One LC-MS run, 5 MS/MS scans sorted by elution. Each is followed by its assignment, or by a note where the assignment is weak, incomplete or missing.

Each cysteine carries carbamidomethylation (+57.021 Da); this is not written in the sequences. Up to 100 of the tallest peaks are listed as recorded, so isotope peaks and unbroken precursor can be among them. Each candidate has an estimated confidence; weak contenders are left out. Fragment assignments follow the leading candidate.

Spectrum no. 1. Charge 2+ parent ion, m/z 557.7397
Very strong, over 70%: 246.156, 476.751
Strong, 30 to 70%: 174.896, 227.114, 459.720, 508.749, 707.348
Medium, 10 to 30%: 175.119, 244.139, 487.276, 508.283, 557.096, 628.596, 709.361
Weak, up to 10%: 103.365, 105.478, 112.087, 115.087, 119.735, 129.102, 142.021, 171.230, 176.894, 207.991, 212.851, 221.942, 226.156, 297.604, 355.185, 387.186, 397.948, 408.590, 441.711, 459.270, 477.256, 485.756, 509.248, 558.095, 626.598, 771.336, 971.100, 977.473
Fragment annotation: 175.119 -> y1; 246.156 -> y2; 244.139 -> b2; 387.186 -> y7-H3PO4 2+; 227.114 -> b2-NH3; 771.336 -> b7-H3PO4; 508.749 -> precursor-H3PO4 2+; 112.087 -> immonium R-NH3; 509.248 -> precursor-H3PO4 2+ isotope
Interpretation: SRPVS(ph)M(ox)DAR
How sure: 0.90
Precursor mass error: +0.9 ppm
Source protein: Serine/threonine-protein kinase 10 (STK10, O94804)

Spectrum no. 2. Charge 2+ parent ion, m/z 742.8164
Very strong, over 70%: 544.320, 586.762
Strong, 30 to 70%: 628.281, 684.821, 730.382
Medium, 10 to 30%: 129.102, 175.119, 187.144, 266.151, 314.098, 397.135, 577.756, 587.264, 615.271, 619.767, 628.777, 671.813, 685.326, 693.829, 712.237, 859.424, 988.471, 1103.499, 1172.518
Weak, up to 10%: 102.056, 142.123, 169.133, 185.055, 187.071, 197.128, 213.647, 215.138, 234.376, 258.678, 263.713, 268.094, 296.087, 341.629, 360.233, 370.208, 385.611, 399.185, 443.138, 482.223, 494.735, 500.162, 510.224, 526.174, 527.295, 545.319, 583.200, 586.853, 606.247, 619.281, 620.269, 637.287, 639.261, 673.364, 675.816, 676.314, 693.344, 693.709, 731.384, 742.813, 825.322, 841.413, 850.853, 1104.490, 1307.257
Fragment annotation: 175.119 -> y1; 360.233 -> y3; 544.320 -> y5; 673.364 -> y6; 730.382 -> y7; 859.424 -> y8; 988.471 -> y9; 494.735 -> y9 2+; 1103.499 -> y10; 215.138 -> b2; 527.295 -> y5-NH3; 841.413 -> y8-H2O; 1172.518 -> y11-H3PO4; 586.762 -> y11-H3PO4 2+; 637.287 -> y12-H3PO4 2+; 197.128 -> b2-H2O; 399.185 -> b4-H3PO4; 187.144 -> a2; 693.829 -> precursor-H3PO4 2+; 742.813 -> precursor 2+; 187.071 -> internal EG; 370.208 -> internal PSGK; 102.056 -> immonium E; 545.319 -> y5 isotope; 587.264 -> y11-H3PO4 2+ isotope; 731.384 -> y7 isotope
Interpretation: LTS(ph)DEEGEPSGKR
How sure: 0.99
Precursor mass error: -0.6 ppm
Source protein: RNA polymerase-associated protein LEO1 (LEO1, Q8WVC0)

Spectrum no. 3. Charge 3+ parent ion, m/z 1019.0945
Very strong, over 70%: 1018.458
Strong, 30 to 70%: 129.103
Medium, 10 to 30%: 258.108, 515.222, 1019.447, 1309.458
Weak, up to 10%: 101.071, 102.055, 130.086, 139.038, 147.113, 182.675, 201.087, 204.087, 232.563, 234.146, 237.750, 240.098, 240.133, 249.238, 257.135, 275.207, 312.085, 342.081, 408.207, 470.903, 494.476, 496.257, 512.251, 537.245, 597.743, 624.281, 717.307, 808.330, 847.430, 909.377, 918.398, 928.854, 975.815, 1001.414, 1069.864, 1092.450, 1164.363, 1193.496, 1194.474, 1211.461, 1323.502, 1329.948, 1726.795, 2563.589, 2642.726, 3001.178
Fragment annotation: 147.113 -> y1; 234.146 -> y2; 408.207 -> y4; 537.245 -> y5; 624.281 -> y6; 1309.458 -> y12; 918.398 -> b8; 1092.450 -> b10; 129.103 -> y1-H2O; 130.086 -> y1-NH3; 808.330 -> y8-H3PO4; 909.377 -> y9-H3PO4; 101.071 -> immonium Q; 102.055 -> immonium E
Interpretation: SKENMAQESSIQEQGVTSNTS(ph)DSESSSK
How sure: 0.85
Other possibilities: none of these (confidence 0.15)
Precursor mass error: +0.3 ppm

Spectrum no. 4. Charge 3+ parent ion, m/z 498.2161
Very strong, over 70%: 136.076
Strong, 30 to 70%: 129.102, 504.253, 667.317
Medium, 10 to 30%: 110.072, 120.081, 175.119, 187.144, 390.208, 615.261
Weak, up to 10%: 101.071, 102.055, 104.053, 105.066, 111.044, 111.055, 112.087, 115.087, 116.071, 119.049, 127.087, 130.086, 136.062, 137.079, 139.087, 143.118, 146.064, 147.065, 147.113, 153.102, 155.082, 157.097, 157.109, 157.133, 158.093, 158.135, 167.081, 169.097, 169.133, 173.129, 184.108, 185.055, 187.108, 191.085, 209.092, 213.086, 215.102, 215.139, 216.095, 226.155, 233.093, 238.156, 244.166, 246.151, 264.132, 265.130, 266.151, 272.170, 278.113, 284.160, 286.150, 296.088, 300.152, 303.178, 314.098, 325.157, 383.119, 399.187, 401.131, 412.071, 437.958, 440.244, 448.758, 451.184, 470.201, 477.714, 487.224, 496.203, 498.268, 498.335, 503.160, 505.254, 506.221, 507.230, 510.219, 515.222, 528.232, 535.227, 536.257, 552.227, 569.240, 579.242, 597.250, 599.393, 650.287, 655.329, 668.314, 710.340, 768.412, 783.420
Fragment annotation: 175.119 -> y1; 303.178 -> y2; 390.208 -> y3; 504.253 -> y4; 667.317 -> y5; 215.139 -> b2; 157.109 -> y1-H2O; 158.093 -> y1-NH3; 286.150 -> y2-NH3; 487.224 -> y4-NH3; 650.287 -> y5-NH3; 325.157 -> y5-H2O 2+; 284.160 -> b3-H3PO4; 399.187 -> b4-H3PO4; 528.232 -> b5-H3PO4; 615.261 -> b6-H3PO4; 187.144 -> a2; 278.113 -> internal YN; 101.071 -> immonium Q; 102.055 -> immonium E; 112.087 -> immonium R-NH3; 136.076 -> immonium Y; 137.079 -> immonium Y isotope; 505.254 -> y4 isotope; 668.314 -> y5 isotope
Interpretation: TLS(ph)DESIYNSQR
How sure: 0.75
Other possibilities: TLSDES(ph)IYNSQR (confidence 0.20)
Too few site-determining ions to place the modification firmly.
Source protein: Signal-induced proliferation-associated 1-like protein 1 (SIPA1L1, O43166)

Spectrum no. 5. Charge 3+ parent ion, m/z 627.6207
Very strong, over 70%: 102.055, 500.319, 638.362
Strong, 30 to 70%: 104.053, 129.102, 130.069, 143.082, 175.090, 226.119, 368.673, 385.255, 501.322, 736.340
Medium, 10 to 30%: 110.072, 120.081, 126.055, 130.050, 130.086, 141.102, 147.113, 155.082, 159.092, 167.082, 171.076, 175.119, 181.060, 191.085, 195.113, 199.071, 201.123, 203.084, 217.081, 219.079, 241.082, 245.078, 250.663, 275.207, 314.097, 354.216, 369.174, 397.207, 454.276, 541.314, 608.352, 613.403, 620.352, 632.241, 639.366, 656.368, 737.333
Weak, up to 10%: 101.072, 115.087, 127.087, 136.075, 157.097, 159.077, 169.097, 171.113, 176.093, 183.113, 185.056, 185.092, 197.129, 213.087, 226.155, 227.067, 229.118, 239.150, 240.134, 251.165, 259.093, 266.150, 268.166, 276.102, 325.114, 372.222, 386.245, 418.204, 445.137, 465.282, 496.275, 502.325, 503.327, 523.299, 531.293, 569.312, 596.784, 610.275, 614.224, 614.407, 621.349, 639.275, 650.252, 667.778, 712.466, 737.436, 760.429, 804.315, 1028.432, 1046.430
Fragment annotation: 175.119 -> y1; 385.255 -> y3; 639.275 -> y5; 736.340 -> y6; 368.673 -> y6 2+; 418.204 -> y7 2+; 219.079 -> b2; 276.102 -> b3; 650.252 -> b7; 804.315 -> b9; 1046.430 -> b11; 454.276 -> y4-H3PO4; 541.314 -> y5-H3PO4; 638.362 -> y6-H3PO4; 737.436 -> y7-H3PO4; 632.241 -> b7-H2O; 1028.432 -> b11-H2O; 191.085 -> a2; 268.166 -> internal PGL; 397.207 -> internal PGLE; 496.275 -> internal PGLEV; 102.055 -> immonium E; 104.053 -> immonium M; 369.174 -> y6 2+ isotope; 639.366 -> y6-H3PO4 isotope
Interpretation: SMGTGDTPGLEVPSS(ph)PLR
How sure: 0.95
Precursor mass error: +0.8 ppm
Source protein: Zinc finger C3HC-type protein 1 (ZC3HC1, Q86WB0)

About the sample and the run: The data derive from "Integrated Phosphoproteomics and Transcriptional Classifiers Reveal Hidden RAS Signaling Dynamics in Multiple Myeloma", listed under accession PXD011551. Sample species: Homo sapiens. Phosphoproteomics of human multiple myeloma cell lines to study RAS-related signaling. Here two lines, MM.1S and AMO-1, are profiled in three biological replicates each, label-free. The sample: health: multiple myeloma; strain: AMO-1; extract: phosphopeptide enrichment (Fe3+-IMAC). The protein sample was treated with trypsin for digestion. Instrument: Q Exactive Plus; fragmentation: HCD.